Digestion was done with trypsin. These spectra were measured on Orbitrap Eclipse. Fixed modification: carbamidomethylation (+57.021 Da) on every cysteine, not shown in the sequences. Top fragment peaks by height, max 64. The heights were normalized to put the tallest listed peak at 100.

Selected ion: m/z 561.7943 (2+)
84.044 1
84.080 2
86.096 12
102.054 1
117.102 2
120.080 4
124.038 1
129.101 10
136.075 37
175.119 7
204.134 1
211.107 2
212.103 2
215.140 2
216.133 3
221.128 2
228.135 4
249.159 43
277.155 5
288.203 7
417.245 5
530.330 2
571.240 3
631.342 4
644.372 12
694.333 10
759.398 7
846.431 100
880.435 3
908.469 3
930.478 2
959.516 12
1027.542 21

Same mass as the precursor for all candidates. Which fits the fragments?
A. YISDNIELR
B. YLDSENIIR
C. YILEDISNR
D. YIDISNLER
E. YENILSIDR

A, i.e. YISDNIELR. Totals of matched b and y ions: 9 for A, 6 for B, 4 for C, 5 for D and 2 for E.

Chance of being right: 99%
Fragment annotation:
- 84.044: immonium E-18
- 86.096: immonium L/I
- 102.054: immonium E
- 136.075: immonium Y
- 175.119: y1
- 228.135: internal NI
- 249.159: a2
- 277.155: b2
- 288.203: y2
- 417.245: y3
- 530.330: y4
- 644.372: y5
- 759.398: y6
- 846.431: y7
- 959.516: y8